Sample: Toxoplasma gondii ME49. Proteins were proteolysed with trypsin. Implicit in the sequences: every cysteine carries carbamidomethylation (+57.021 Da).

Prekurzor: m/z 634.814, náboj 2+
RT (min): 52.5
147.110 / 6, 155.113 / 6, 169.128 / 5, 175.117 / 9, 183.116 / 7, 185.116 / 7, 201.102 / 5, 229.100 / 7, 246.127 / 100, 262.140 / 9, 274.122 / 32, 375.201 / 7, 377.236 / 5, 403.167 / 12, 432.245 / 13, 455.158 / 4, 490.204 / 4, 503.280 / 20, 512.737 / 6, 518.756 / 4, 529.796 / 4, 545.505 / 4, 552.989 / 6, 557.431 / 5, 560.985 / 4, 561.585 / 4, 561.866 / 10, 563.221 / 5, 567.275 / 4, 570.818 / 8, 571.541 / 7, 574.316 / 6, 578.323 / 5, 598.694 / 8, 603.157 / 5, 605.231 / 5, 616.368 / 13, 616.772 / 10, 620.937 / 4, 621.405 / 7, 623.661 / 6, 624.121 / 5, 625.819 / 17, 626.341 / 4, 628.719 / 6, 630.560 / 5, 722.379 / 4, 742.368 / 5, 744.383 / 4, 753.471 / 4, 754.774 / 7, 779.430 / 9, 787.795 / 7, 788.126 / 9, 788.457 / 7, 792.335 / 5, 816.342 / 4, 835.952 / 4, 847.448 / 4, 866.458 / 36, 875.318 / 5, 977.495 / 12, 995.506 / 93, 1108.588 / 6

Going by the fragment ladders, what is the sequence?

The precursor, m/z 634.814 with charge state 2+, has neutral mass 1267.613 Da.

Stepping through the y ions from the C-terminus, beginning from water plus a proton (19.018):
y2 262.140: +243.122 = a gap that may be D + K, or R + S (this step gives no order)
y4 432.245: +170.105 = a gap that may be A + V, or G + L/I (this step gives no order)
y5 503.280: +71.035 = A
y6 616.368: +113.088 = L/I
y7 779.430: +163.062 = Y
y8 866.458: +87.028 = S
y9 995.506: +129.048 = E
y10 1108.588: +113.082 = L/I
Step from the final y ion to the whole peptide (MH+): 160.03 = C(+57.02)

b series (read from the N-terminus; start 1.007, a proton):
b2 274.122: +273.115 = a gap that may be C(+57.02) + L/I, or S + W (this step gives no order)
b3 403.167: +129.045 = E

Partial sequence: CLESYLA<gap 170.105><gap 243.122>. Leu and Ile weigh the same, so both are written L.

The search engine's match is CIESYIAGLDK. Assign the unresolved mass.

- GL: calculated 170.106, observed 170.105
- DK: calculated 243.122, observed 243.122
Whole peptide: calculated 1267.612 Da, measured 1267.613.

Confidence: 0.99
Peak identities: 246.127: a2; 995.506: y9; 866.458: y8; 274.122: b2; 503.280: y5; 616.368: y6; 432.245: y4; 403.167: b3; 977.495: y9-H2O; 779.430: y7; 262.140: y2; 1108.588: y10